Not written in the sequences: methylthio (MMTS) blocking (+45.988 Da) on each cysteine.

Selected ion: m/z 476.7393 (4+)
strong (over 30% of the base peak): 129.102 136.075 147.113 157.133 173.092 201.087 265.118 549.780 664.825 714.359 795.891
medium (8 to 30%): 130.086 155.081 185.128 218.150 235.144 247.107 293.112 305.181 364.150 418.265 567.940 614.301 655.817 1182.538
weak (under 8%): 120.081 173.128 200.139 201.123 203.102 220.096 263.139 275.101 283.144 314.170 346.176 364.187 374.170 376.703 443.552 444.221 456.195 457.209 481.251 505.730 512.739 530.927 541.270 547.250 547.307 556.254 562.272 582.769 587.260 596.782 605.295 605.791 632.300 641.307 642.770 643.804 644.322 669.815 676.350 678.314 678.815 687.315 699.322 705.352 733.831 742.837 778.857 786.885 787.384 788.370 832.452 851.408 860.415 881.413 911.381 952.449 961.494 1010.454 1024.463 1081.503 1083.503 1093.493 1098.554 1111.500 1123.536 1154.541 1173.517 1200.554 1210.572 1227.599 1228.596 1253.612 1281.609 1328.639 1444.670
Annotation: 147.113 y1 +K, 218.150 y2 +A, 305.181 y3 +S, 418.265 y4 +L, 547.307 y5 +E, 676.350 y6 +E, 832.452 y7 +R, 961.494 y8 +E, 481.251 y8^2, 1098.554 y9 +H, 549.780 y9^2, 1227.599 y10 +E, 614.301 y10^2, 1328.639 y11 +T, 664.825 y11^2, 443.552 y11^3, 714.359 y12^2 +V, 795.891 y13^2 +Y, 530.927 y13^3, 860.415 y14^2 +E, 185.128 b2 +LA, 314.170 b3 +E, 1228.596 b10, 129.102 y1-18, 130.086 y1-17, 200.139 y2-18, 201.123 y2-17, 541.270 y9-17^2, 605.295 y10-18^2, 655.817 y11-18^2, 705.352 y12-18^2, 786.885 y13-18^2, 787.384 y13-17^2, 851.408 y14-18^2, 605.791 b10-18^2, 157.133 a2, 173.092 int. AE-28, 201.087 int. AE, 235.144 int. YV-28, 263.139 int. YV, 265.118 int. EY-28, 275.101 int. EY-18, 293.112 int. EY, 346.176 int. YVT-18, 364.150 int. AEY, 364.187 int. YVT, 136.075 imm(Y)
Proposed sequence: LAEYVTEHEREELSAK
Chance of being right: 0.99
PTMs: none | Calculated mass: 1902.9323 Da | Precursor mass error: -2.2 ppm | Source protein: Uncharacterized protein (AXG93_209s1180, A0A176VHK3) | Taxon: Marchantia polymorpha

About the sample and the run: Sample from Marchantia polymorpha. Digested with trypsin. Acquisition: HCD on Orbitrap Exploris 480.